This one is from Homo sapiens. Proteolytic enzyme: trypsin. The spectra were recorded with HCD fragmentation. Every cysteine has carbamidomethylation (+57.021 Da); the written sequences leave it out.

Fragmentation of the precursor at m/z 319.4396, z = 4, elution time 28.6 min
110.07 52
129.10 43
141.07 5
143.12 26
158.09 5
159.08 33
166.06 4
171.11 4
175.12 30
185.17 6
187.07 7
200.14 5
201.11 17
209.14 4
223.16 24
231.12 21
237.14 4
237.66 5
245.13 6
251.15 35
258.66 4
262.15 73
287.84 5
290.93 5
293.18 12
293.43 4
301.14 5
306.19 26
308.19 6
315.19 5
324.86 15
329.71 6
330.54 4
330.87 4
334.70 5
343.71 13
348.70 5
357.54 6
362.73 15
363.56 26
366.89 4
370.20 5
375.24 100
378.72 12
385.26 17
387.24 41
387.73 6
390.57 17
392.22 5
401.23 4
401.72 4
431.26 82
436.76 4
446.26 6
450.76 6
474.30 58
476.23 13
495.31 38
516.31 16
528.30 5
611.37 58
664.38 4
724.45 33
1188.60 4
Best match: DAVKHLHVLSR
Estimated probability: 0.99
Modified residues: none | Molecular formula: C56H95N19O15 | Stretches of unproven order: none
Assigned peaks:
110.07  immonium H
143.12  internal AV-28
158.09  y1-17
159.08  a2
171.11  internal AV
175.12  y1
187.07  b2
209.14  internal HV-28
223.16  internal HL-28
237.14  internal HV
237.66  y4^2
245.13  y2-17
251.15  internal HL
262.15  y2
287.84  y7^3
306.19  y5^2
315.19  prec-17^4
330.54  y8^3
330.87  y8^3 13C
362.73  y6^2
363.56  y9^3
375.24  y3
387.24  y10^3
392.22  b7-18^2
401.23  b7^2
431.26  y7^2
450.76  b8^2
474.30  y4
495.31  y8^2
516.31  internal KHLH
611.37  y5
664.38  b6
724.45  y6